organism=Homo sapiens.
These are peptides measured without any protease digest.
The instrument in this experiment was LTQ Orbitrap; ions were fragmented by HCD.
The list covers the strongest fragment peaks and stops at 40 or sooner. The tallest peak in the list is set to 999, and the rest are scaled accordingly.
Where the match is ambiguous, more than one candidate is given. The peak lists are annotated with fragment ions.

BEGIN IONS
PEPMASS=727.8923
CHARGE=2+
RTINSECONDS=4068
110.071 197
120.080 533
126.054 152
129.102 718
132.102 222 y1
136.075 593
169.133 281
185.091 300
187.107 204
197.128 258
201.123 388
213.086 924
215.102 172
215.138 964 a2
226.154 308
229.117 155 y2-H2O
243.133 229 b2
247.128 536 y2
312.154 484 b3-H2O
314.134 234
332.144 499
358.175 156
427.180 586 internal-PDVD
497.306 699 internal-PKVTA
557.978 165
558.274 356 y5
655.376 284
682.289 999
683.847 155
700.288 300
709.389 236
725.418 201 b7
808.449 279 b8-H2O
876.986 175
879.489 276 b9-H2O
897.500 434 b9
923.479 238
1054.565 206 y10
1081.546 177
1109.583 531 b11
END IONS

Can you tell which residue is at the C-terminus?
Leucine or isoleucine, L/I.

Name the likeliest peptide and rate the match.
EISAPKVTAPDVDL
Match confidence: 0.99

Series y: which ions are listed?
y1, y2, y5 and y10.